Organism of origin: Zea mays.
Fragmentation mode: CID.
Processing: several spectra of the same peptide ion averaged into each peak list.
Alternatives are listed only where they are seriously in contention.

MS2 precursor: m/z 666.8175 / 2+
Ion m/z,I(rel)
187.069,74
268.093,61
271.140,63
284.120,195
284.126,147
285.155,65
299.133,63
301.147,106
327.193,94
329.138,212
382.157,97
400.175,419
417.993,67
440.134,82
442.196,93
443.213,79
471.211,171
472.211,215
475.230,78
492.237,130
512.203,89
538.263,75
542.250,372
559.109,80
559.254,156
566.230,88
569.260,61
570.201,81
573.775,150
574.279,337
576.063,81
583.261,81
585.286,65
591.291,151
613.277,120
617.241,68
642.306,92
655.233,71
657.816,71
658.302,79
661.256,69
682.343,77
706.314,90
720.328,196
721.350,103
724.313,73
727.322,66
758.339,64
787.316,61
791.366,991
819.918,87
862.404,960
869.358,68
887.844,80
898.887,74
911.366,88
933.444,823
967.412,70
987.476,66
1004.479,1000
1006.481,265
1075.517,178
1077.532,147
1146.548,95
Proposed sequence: GEAAAAAAEVEDTK (confident, 99%)
Mods: none
Elemental formula: C54H89N15O24
Explained intensity: 67%
Cleavages seen: 9 of 13
Stretches of unproven order: G1-E2, E11-K14
Fragment ions: 492.237 -> y4, 591.291 -> y5, 720.328 -> y6, 791.366 -> y7, 862.404 -> y8, 933.444 -> y9, 1004.479 -> y10, 1075.517 -> y11, 538.263 -> y11++, 1146.548 -> y12, 573.775 -> y12++, 187.069 -> b2, 329.138 -> b4, 400.175 -> b5, 471.211 -> b6, 542.250 -> b7, 613.277 -> b8, 574.279 -> y5-NH3, 987.476 -> y10-NH3, 382.157 -> b5-H2O, 724.313 -> b9-H2O, 301.147 -> a4, 443.213 -> a6, 585.286 -> a8, 657.816 -> prec-H2O++, 658.302 -> prec-NH3++, 285.155 -> int(AAAA)